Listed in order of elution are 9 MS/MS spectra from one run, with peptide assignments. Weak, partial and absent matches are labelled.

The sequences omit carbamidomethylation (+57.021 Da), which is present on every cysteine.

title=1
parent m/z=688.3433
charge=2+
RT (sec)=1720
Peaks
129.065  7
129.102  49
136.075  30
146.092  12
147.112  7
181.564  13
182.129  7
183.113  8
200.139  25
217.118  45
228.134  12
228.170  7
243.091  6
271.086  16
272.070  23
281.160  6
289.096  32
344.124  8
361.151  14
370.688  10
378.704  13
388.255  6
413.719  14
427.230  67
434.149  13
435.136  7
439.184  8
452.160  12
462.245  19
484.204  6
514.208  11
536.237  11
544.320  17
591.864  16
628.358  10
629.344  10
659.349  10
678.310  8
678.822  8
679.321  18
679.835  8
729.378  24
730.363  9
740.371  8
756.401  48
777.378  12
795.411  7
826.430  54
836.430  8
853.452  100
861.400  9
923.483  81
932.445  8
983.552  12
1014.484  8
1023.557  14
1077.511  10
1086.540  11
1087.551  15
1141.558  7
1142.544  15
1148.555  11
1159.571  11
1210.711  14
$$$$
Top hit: QVAPLHPCQQPT
Match confidence: 60%
Other possibilities: none
Measured neutral mass: 1374.672 Da
What each peak is: 200.139 = a2, 217.118 = y2, 228.134 = b2, 281.160 = b3-H2O, 628.358 = b6-H2O, 629.344 = b6-NH3, 679.835 = prec-NH3²⁺, 1014.484 = b9-NH3, 1077.511 = y9, 1141.558 = b10-H2O, 1142.544 = b10-NH3, 1148.555 = y10, 1159.571 = b10

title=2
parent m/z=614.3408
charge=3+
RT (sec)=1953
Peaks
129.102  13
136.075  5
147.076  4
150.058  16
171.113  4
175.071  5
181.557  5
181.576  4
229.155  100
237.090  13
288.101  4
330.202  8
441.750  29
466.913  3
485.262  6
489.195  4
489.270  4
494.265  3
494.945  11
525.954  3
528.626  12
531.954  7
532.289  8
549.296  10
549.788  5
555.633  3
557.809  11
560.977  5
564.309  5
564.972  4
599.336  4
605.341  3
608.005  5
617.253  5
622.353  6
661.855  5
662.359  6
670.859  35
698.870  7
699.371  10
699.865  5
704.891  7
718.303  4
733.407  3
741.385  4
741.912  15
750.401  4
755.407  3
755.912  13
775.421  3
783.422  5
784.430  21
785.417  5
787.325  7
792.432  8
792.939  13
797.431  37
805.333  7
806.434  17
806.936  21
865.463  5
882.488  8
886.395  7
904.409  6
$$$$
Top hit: LQRRAAADSAGKN(+0.98)GLTPL as its M+1 isotope
Match confidence: 90%
Other possibilities: none
Modifications: deamidation on N13
Formula: C77H134N26O26
Explained intensity: 55%
Measured neutral mass: 1840.001 Da (M+1 peak)
What each peak is: 171.113 = internal GL, 229.155 = y2, 330.202 = y3, 441.750 = b8²⁺, 485.262 = b9²⁺, 549.296 = b11²⁺, 608.005 = prec-H2O³⁺, 661.855 = b13-H2O²⁺, 662.359 = b13-H2O²⁺ iso1, 670.859 = b13²⁺, 699.371 = b14²⁺, 755.912 = b15²⁺, 783.422 = y8-NH3, 784.430 = y8-NH3 iso1, 797.431 = b16-H2O²⁺, 806.434 = b16²⁺, 806.936 = b16²⁺ iso1, 865.463 = b8-NH3, 882.488 = b8

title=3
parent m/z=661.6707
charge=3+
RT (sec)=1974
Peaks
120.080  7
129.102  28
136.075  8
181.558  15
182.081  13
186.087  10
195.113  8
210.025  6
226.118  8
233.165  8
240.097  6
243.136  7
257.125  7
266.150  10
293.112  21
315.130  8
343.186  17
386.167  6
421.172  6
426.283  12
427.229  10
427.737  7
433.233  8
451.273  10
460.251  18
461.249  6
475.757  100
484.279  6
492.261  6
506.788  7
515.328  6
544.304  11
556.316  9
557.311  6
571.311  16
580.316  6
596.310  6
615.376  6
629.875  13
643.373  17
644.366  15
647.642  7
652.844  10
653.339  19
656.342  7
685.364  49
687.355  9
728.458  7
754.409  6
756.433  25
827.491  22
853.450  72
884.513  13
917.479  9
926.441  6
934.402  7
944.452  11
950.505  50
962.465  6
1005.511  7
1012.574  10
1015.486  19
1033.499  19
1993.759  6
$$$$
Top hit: KALQDMSSTAPPAPQPSTR
Match confidence: 90%
Other possibilities: none
Modifications: none
Formula: C83H139N25O29S
Precursor error: +0.6 ppm
Explained intensity: 46%
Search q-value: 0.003
Measured neutral mass: 1981.990 Da
What each peak is: 195.113 = internal PP, 226.118 = internal PQ, 266.150 = internal APP, 343.186 = y6²⁺, 427.229 = y8²⁺, 460.251 = y4, 475.757 = y9²⁺, 596.310 = y12-H2O²⁺, 685.364 = y6, 687.355 = b6, 853.450 = y8, 944.452 = b9-H2O, 950.505 = y9, 962.465 = b9, 1015.486 = b10-H2O, 1033.499 = b10

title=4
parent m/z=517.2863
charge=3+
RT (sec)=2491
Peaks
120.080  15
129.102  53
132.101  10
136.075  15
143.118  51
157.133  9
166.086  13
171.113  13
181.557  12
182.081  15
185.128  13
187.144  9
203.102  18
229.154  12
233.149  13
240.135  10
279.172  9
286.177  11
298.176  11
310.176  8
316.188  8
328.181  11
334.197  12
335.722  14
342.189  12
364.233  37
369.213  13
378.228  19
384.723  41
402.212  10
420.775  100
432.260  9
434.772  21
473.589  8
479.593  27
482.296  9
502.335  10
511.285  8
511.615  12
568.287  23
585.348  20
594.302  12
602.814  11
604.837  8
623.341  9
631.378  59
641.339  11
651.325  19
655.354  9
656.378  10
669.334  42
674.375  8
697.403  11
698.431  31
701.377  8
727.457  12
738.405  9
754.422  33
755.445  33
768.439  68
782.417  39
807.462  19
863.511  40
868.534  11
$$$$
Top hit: GQRPETLHERLTL
Match confidence: 99%
Other possibilities: none
Modifications: none
Formula: C66H112N22O21
Precursor error: -0.1 ppm
Explained intensity: 39%
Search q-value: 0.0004
Measured neutral mass: 1548.837 Da
What each peak is: 132.101 = y1, 233.149 = y2, 342.189 = b3, 384.723 = y6²⁺, 432.260 = y7-H2O²⁺, 502.335 = y4, 511.285 = prec-H2O³⁺, 511.615 = prec-NH3³⁺, 568.287 = b5, 594.302 = b10-NH3²⁺, 602.814 = b10²⁺, 604.837 = y10²⁺, 631.378 = y5, 641.339 = a6, 651.325 = b6-H2O, 669.334 = b6, 674.375 = y11-NH3²⁺, 738.405 = y12-NH3²⁺, 754.422 = a7, 768.439 = y6, 782.417 = b7, 863.511 = y7-H2O

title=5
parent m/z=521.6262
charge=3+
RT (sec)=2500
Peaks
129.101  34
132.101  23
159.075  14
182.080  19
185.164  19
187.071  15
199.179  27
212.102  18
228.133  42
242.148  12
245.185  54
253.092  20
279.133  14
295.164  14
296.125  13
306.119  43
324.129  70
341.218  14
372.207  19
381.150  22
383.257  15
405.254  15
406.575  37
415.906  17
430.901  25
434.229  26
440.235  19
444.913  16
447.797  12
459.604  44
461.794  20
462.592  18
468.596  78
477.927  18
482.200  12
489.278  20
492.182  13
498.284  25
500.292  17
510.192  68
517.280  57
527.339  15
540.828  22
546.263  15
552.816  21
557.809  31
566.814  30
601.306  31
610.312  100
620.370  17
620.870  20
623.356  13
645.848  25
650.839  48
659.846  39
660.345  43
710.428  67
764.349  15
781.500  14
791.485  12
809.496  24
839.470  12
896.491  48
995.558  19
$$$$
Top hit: ADHGEPIGRGTKVIL
Match confidence: 99%
Other possibilities: none
Modifications: none
Formula: C68H115N21O21
Precursor error: -0.6 ppm
Explained intensity: 40%
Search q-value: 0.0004
Measured neutral mass: 1561.857 Da
What each peak is: 132.101 = y1, 159.075 = a2, 187.071 = b2, 245.185 = y2, 306.119 = b3-H2O, 324.129 = b3, 381.150 = b4, 459.604 = y13³⁺, 482.200 = a5, 492.182 = b5-H2O, 510.192 = b5, 527.339 = y10²⁺, 546.263 = b11²⁺, 601.306 = b12-H2O²⁺, 610.312 = b12²⁺, 620.370 = y12²⁺, 620.870 = y12²⁺ iso1, 650.839 = b13-H2O²⁺, 659.846 = b13²⁺, 660.345 = b13²⁺ iso1

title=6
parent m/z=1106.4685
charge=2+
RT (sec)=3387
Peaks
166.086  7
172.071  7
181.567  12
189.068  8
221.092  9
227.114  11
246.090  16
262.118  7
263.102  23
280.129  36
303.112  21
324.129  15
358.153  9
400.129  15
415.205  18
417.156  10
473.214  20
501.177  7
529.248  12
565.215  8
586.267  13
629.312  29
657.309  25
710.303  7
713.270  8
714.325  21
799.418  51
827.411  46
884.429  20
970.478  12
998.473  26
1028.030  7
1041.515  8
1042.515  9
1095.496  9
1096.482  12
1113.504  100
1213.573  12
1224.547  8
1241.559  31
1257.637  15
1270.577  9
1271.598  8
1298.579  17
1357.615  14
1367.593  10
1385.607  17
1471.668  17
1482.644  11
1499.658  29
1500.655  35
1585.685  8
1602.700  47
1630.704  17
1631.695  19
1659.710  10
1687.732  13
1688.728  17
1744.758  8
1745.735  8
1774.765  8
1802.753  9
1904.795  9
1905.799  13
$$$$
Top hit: GNSRGGGAGLGNN(+0.98)QGSNMGGGMNF
Match confidence: 95%
Other possibilities: none
Modifications: deamidation on N13
Formula: C85H134N32O34S2
Precursor error: +1.9 ppm
Explained intensity: 77%
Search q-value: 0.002
Measured neutral mass: 2210.922 Da
What each peak is: 166.086 = y1, 172.071 = b2, 189.068 = internal MG, 246.090 = internal NM, 262.118 = y2-H2O, 263.102 = y2-NH3, 280.129 = y2, 303.112 = internal NMG, 415.205 = b4, 529.248 = b6, 565.215 = y6-NH3, 586.267 = b7, 629.312 = a8, 657.309 = b8, 713.270 = y7, 714.325 = b9, 799.418 = a10, 827.411 = b10, 884.429 = b11, 970.478 = a12, 998.473 = b12, 1095.496 = b13-H2O, 1096.482 = b13-NH3, 1113.504 = b13, 1224.547 = b14-NH3, 1241.559 = b14, 1298.579 = b15, 1357.615 = a16, 1367.593 = b16-H2O, 1385.607 = b16, 1471.668 = a17, 1482.644 = b17-NH3, 1499.658 = b17, 1500.655 = b17 iso1, 1602.700 = a18, 1630.704 = b18, 1631.695 = b18 iso1, 1687.732 = b19, 1688.728 = b19 iso1, 1744.758 = b20

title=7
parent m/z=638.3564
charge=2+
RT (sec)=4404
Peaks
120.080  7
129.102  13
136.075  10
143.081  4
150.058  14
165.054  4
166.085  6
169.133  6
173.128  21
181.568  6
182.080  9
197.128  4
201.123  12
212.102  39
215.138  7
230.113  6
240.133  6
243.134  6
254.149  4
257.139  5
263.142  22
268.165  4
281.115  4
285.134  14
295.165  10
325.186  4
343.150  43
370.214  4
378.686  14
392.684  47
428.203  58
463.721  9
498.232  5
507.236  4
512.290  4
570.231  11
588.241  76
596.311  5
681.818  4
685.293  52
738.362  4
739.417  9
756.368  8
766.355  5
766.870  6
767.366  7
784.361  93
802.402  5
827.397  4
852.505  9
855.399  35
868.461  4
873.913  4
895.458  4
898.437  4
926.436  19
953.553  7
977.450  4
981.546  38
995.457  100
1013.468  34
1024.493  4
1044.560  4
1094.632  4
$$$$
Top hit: INRQINLELY
Match confidence: 75%
Other possibilities: none
Measured neutral mass: 1274.698 Da
What each peak is: 136.075 = Y immonium, 182.080 = y1, 295.165 = y2, 370.214 = b6²⁺, 512.290 = b4, 739.417 = b6, 852.505 = b7, 953.553 = a8, 981.546 = b8, 1094.632 = b9

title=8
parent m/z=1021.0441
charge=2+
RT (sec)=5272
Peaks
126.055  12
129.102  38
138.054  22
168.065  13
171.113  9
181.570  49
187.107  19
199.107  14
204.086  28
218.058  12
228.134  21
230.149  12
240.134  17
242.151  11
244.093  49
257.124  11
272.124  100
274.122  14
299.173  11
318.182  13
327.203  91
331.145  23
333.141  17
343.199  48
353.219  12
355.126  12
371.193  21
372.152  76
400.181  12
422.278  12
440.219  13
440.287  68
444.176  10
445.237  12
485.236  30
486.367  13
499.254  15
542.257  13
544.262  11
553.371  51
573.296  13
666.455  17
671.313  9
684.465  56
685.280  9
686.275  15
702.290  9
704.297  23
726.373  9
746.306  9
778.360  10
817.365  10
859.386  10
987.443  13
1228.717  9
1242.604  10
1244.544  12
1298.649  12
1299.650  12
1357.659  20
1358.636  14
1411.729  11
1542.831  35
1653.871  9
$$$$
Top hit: VGDVQGQESESQLPTKIIL
Match confidence: 90%
Other possibilities: none
Modifications: none
Formula: C88H149N23O32
Precursor error: -0.1 ppm
Explained intensity: 43%
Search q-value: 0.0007
Measured neutral mass: 2040.074 Da
What each peak is: 129.102 = a2, 272.124 = b3, 327.203 = internal PTK, 343.199 = a4, 371.193 = b4, 400.181 = internal GDVQ, 440.287 = internal LPTK, 486.367 = y4, 499.254 = b5, 553.371 = internal PTKII, 666.455 = y6-H2O, 684.465 = y6, 1228.717 = y11, 1244.544 = b12, 1542.831 = y14, 1653.871 = y15-NH3

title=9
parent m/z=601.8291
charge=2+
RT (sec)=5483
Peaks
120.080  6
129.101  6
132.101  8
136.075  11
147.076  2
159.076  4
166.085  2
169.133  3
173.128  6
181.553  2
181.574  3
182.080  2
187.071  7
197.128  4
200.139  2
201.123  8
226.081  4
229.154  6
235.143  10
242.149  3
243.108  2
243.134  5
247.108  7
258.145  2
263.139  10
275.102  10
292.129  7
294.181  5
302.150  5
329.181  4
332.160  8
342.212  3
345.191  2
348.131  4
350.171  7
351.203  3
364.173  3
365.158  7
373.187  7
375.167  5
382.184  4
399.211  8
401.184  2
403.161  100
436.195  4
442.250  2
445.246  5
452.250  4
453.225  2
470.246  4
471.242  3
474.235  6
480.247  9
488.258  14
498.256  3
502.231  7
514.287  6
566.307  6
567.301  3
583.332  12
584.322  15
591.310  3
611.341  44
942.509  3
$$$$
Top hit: YVSIQPPVGEL as its M+1 isotope
Match confidence: 99%
Other possibilities: none
Modifications: none
Formula: C56H88N12O17
Explained intensity: 29%
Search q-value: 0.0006
Measured neutral mass: 1201.644 Da (M+1 peak)
What each peak is: 132.101 = y1, 136.075 = Y immonium, 235.143 = a2, 243.134 = y2-H2O, 263.139 = b2, 294.181 = internal PPV, 329.181 = internal SIQ, 332.160 = b3-H2O, 350.171 = b3, 351.203 = internal PPVG, 445.246 = b4-H2O, 480.247 = internal PPVGE, 514.287 = y5, 591.310 = b5, 611.341 = y6

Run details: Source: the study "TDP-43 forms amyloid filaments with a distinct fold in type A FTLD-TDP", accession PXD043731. The biological material was derived from Homo sapiens. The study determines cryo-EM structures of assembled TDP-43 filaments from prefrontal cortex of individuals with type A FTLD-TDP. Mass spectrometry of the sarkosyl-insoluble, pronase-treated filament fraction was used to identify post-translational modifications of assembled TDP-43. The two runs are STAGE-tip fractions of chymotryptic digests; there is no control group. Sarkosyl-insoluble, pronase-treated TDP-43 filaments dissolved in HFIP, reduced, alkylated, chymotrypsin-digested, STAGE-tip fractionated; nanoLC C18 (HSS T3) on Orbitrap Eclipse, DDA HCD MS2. The protein sample was treated with chymotrypsin for digestion. The mass spectrometer used was Orbitrap Eclipse, with HCD as the fragmentation method.